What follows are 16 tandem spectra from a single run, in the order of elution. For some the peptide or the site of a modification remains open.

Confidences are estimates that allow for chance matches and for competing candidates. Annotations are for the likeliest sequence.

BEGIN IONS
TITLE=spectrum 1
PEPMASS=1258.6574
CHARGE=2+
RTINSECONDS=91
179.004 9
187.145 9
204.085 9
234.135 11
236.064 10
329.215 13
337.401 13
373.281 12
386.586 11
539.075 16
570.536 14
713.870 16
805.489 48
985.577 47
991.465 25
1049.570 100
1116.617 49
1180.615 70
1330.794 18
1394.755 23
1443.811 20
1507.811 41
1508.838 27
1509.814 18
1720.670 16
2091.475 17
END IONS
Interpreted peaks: 187.145 (a2), 373.281 (y3), 805.489 (y7), 985.577 (y9-CH4SO), 991.465 (b10-H2O), 1049.570 (y9), 1116.617 (y10-CH4SO), 1180.615 (y10), 1394.755 (y12), 1507.811 (y13)
Best candidate: TLTSSFESGVITLMPM[Oxidation]PSFTLIK 90%

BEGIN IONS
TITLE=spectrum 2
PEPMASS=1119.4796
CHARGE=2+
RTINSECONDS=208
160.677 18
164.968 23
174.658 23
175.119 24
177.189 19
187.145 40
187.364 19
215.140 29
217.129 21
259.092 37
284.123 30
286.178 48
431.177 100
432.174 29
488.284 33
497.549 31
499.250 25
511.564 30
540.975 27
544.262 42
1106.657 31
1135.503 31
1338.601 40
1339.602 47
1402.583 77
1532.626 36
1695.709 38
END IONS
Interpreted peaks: 175.119 (y1), 284.123 (b3-H2O), 431.177 (b4), 488.284 (y4), 544.262 (b5), 1338.601 (y12-CH4SO), 1339.602 (y12-CH4SO M+1), 1402.583 (y12)
Best candidate: ATEEIYEGFADM[Oxidation]FDDLAER 90%

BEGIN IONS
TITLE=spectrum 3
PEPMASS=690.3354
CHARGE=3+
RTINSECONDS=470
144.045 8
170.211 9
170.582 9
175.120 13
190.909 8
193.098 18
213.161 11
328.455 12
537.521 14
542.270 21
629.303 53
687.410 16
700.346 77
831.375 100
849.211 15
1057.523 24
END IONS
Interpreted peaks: 175.120 (y1), 193.098 (a2), 542.270 (y4), 629.303 (y5), 700.346 (y6), 831.375 (y7)
Best candidate: GYLNTAEFGVSVMASFGYR 90%

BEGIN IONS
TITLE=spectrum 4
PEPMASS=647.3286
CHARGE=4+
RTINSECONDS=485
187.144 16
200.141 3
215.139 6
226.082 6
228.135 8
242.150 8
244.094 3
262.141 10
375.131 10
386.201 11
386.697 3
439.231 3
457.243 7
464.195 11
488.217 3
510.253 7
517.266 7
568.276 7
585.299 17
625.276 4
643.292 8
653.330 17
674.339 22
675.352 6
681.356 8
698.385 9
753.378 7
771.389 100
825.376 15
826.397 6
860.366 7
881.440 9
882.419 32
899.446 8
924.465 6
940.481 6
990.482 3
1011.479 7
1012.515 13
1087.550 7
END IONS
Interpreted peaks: 200.141 (a2), 226.082 (int EN-H2O), 228.135 (b2), 242.150 (int QI), 244.094 (int EN), 262.141 (y2), 375.131 (int MEN), 386.201 (y7++), 439.231 (b4-H2O), 457.243 (b4), 464.195 (y4), 488.217 (int MENI), 510.253 (int PPISD), 568.276 (b5-NH3), 585.299 (b5), 674.339 (y6), 681.356 (b6-NH3), 698.385 (b6), 753.378 (y7-H2O), 771.389 (y7), 881.440 (y8-H2O), 882.419 (y8-NH3), 899.446 (y8), 940.481 (b8), 1012.515 (y9), 1087.550 (b9)
Best candidate: INTQQIQNFMENIIQPPISDDK 99%

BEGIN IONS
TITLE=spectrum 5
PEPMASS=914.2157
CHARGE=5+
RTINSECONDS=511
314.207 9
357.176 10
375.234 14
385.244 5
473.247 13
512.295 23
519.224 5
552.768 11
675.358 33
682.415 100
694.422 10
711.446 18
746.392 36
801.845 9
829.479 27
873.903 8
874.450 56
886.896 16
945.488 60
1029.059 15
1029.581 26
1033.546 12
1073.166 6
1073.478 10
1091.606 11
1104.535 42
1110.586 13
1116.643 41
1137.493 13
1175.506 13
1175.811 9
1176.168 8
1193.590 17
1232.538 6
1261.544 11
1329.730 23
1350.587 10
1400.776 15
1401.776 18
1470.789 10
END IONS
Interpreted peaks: 375.234 (y3), 473.247 (y8++), 512.295 (y4), 675.358 (y5), 746.392 (y6), 801.845 (b14++), 874.450 (y7), 886.896 (b16++), 945.488 (y8), 1073.166 (y28+++), 1137.493 (b20-H2O++), 1350.587 (b12)
Best candidate: RMGNANM[Oxidation]IDSMIHDGLWDAFNDYHMGITADNVAQAYHISR 30%; alternatively RMGNANMIDSM[Oxidation]IHDGLWDAFNDYHMGITADNVAQAYHISR 15%; alternatively RM[Oxidation]GNANMIDSMIHDGLWDAFNDYHMGITADNVAQAYHISR 10%; alternatively none of these 45%
The doubt is over which residue is modified.

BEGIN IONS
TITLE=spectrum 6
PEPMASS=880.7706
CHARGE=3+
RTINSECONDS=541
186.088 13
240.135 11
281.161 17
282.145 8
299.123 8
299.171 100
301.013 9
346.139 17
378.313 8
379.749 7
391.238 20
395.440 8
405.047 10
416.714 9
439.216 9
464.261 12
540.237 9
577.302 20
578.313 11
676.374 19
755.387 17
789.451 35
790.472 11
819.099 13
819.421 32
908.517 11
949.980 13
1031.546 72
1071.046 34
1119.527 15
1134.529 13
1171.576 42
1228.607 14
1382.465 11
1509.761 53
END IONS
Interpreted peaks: 186.088 (b2), 281.161 (b3-H2O), 282.145 (b3-NH3), 299.171 (b3), 391.238 (y3), 540.237 (b6-H2O), 577.302 (y5), 676.374 (y6), 755.387 (y13++), 789.451 (y7), 819.421 (y14++), 908.517 (y8-H2O), 1171.576 (y21++), 1228.607 (b12), 1509.761 (y13)
Best candidate: NALSDGANM[Oxidation]LKPDELEHLVADMLK 90%

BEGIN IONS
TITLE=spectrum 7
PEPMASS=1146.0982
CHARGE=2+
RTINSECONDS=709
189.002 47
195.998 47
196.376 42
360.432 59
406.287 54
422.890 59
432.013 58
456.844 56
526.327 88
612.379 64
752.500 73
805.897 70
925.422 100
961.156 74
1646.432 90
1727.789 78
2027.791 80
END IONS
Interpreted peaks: 526.327 (b5), 752.500 (b7), 925.422 (y8)
Best candidate: EVILALLEATQNAPFMATC[Carbamidomethyl]AK 60%; alternatively none of these 40%

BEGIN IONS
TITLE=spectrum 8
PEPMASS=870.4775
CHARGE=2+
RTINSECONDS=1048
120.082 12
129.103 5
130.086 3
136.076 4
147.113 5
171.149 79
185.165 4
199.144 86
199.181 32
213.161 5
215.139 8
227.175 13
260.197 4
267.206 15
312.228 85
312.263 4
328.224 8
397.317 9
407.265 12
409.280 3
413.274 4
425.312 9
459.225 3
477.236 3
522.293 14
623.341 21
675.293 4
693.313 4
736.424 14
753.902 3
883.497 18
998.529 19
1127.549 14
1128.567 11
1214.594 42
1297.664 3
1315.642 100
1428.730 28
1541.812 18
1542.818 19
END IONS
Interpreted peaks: 129.103 (y1-H2O), 130.086 (y1-NH3), 136.076 (Imm-Y), 147.113 (y1), 171.149 (a2), 199.144 (b2), 260.197 (y2), 1541.812 (y13), 1542.818 (y13 M+1)
Best candidate: VVGIDKGIDWHYPLK 35%; alternatively VVIGDKGIDWHYPLK 15%; alternatively none of these 50%
The order of two neighbouring residues is in doubt.

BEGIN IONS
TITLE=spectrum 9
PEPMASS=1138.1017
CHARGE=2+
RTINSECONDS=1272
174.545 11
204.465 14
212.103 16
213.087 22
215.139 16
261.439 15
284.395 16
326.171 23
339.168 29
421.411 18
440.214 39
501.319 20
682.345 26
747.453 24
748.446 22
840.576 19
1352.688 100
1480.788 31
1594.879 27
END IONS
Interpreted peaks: 212.103 (int NP), 213.087 (int PD), 215.139 (a2), 326.171 (int PDI), 339.168 (b3-H2O), 440.214 (int INPD), 501.319 (y4), 682.345 (b6), 747.453 (y6), 1352.688 (y11), 1480.788 (y12)
Best candidate: EINPDIIKDEVFDFVIVNR 90%

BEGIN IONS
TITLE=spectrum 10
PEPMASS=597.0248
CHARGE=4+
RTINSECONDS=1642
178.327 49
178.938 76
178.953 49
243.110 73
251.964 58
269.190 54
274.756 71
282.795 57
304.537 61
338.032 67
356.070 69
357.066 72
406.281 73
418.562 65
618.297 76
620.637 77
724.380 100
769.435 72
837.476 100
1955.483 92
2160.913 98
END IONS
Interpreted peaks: nothing assigned
Best candidate: unknown

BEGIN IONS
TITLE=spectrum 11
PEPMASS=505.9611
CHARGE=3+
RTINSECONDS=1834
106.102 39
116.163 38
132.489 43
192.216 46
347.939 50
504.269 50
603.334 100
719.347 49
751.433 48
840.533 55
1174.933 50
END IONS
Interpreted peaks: 504.269 (y4), 603.334 (y5)
Best candidate: IFTPIDIIVDEIK 60%; alternatively none of these 40%

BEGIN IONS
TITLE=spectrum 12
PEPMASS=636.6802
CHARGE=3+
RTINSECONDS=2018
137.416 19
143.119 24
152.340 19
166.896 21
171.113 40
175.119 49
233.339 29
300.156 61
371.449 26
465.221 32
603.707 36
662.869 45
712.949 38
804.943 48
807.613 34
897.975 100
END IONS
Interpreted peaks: 143.119 (a2), 171.113 (b2), 175.119 (y1), 300.156 (b3), 804.943 (y13++), 897.975 (y15++)
Best candidate: LGEIGDIRDILIYFDR 90%

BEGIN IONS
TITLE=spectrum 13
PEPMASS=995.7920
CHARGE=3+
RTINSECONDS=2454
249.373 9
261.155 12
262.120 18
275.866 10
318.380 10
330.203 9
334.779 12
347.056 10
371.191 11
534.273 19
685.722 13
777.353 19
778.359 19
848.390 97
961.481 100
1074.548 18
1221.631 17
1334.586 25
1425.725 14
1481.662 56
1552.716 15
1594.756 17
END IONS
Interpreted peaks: 261.155 (y2), 262.120 (b2), 534.273 (y4), 777.353 (y6), 778.359 (y6 M+1), 848.390 (y7), 961.481 (y8), 1074.548 (y9), 1221.631 (y10), 1425.725 (y12)
Best candidate: NFNYESSFLNESQGFFILAQDC[Carbamidomethyl]LNK 90%

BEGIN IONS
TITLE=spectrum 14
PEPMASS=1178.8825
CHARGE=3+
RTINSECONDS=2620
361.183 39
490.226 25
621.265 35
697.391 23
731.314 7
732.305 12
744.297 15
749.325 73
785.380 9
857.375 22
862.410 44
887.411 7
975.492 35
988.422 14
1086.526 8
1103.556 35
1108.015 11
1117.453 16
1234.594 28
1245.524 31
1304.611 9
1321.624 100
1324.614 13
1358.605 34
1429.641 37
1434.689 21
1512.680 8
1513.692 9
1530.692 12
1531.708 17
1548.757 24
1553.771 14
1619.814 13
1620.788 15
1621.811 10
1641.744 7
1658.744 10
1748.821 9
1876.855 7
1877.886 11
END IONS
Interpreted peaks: 361.183 (y3), 490.226 (y4), 621.265 (y5), 731.314 (y6-H2O), 732.305 (y6-NH3), 744.297 (b6), 749.325 (y6), 857.375 (b7), 862.410 (y7), 975.492 (y8), 988.422 (b8), 1086.526 (y9-NH3), 1103.556 (y9), 1117.453 (b9), 1234.594 (y10), 1245.524 (b10), 1304.611 (y11-NH3), 1321.624 (y11), 1358.605 (b11), 1429.641 (b12), 1434.689 (y12), 1512.680 (b13-H2O), 1513.692 (b13-H2O M+1), 1530.692 (b13), 1531.708 (y13-NH3), 1548.757 (y13), 1619.814 (y14), 1641.744 (b14-NH3), 1658.744 (b14), 1748.821 (y15)
Best candidate: DNETFHLMEQLATQGAEANISMQLIQMEGER 99%

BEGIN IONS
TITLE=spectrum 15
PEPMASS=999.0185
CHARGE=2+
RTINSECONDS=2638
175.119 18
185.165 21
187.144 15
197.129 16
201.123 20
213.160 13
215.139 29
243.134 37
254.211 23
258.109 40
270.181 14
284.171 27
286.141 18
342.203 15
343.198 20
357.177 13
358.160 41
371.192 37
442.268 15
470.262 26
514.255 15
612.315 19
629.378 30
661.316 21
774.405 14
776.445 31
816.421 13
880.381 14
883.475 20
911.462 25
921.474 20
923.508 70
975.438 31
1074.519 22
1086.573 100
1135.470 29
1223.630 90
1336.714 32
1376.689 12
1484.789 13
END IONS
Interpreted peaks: 175.119 (y1), 185.165 (int VI-CO), 213.160 (int VI), 215.139 (int IE-CO), 243.134 (int IE), 270.181 (b3), 342.203 (int VIE), 358.160 (int IED), 514.255 (b5), 612.315 (y10++), 629.378 (y6), 661.316 (b6), 774.405 (b7), 776.445 (y7), 911.462 (b8), 923.508 (y8), 1074.519 (b9), 1086.573 (y9), 1223.630 (y10), 1336.714 (y11)
Best candidate: GVIEDFLHYFFGGVQLR 99%

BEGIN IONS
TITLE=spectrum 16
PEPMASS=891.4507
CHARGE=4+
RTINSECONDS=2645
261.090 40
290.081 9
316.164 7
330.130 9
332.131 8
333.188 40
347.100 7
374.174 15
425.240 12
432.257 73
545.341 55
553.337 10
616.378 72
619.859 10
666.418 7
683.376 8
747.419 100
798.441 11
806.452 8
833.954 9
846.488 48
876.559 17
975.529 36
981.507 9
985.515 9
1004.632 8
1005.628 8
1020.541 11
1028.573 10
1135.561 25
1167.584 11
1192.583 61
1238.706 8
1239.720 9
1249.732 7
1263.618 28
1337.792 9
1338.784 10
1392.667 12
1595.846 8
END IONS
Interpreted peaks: 261.090 (b2), 290.081 (int C[Carbamidomethyl]E), 316.164 (y3-NH3), 330.130 (int EEA), 333.188 (y3), 347.100 (int GC[Carbamidomethyl]E), 374.174 (b3), 425.240 (int PIVD), 432.257 (y4), 545.341 (y5), 553.337 (int PIVDK), 616.378 (y6), 683.376 (b6), 747.419 (y7), 806.452 (b14++), 846.488 (y8), 975.529 (y9), 1020.541 (b18++), 1135.561 (y10), 1192.583 (y11), 1249.732 (b11), 1263.618 (y12), 1392.667 (y13)
Best candidate: EMLPIVDKPLIQYAVEEAMEAGC[Carbamidomethyl]EVMAIVTGR 99%

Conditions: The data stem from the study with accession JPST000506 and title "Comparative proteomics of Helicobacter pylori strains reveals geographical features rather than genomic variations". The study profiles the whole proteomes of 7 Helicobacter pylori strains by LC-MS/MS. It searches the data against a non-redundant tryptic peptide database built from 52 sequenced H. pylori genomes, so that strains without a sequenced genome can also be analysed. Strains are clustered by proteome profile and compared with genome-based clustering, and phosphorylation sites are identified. Sample details: organism: Helicobacter pylori. Digested with trypsin.